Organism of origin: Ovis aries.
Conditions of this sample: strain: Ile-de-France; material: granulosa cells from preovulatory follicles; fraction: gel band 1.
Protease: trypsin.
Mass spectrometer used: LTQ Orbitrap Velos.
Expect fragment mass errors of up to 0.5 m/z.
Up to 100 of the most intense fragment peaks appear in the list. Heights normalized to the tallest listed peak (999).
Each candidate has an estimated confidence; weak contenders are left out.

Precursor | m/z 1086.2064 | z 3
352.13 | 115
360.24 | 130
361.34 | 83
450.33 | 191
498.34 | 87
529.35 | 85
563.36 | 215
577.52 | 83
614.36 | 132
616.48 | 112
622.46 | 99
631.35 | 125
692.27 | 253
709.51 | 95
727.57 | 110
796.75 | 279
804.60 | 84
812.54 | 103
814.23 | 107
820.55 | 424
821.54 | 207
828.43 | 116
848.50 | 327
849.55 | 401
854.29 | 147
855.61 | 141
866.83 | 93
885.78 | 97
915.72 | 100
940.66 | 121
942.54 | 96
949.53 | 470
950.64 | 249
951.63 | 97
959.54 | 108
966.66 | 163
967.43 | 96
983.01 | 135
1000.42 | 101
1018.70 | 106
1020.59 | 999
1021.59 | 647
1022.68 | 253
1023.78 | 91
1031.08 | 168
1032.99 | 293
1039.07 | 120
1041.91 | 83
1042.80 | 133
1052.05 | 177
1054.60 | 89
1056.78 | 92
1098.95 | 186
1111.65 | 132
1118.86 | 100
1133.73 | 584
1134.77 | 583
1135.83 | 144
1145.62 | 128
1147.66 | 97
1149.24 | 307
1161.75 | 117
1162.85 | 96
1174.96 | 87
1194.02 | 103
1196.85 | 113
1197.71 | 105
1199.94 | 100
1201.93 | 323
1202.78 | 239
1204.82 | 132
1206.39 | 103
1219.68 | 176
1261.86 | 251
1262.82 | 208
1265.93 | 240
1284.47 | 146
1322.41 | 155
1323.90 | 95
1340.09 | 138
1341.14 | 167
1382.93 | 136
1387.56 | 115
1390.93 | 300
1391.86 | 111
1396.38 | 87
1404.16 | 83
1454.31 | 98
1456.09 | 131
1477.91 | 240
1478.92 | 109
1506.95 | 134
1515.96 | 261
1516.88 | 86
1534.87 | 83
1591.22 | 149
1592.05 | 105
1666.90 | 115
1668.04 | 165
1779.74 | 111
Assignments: 450.33 -> y3, 563.36 -> y4, 692.27 -> y5, 820.55 -> y6, 949.53 -> y7, 1020.59 -> y8, 1133.73 -> y9, 1261.86 -> y10, 1390.93 -> y11, 1477.91 -> y12, 1201.93 -> y19²⁺, 1265.93 -> y20²⁺, 1322.41 -> y21²⁺, 614.36 -> b5, 727.57 -> b6, 855.61 -> b7, 1018.70 -> b8, 1147.66 -> b9, 1666.90 -> b13, 1779.74 -> b14, 709.51 -> b6-H2O, 1534.87 -> b12-NH3, 821.54 -> y6+i, 950.64 -> y7+i, 1021.59 -> y8+i, 1262.82 -> y10+i, 1391.86 -> y11+i, 1478.92 -> y12+i
Rank 1: VQEQELKYEFEQDLSEKLAEQELQFR
Match probability: 99%
Mods: none | Calculated monoisotopic mass: 3255.5936 Da | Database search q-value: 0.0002 | Neutral mass: 3255.597 Da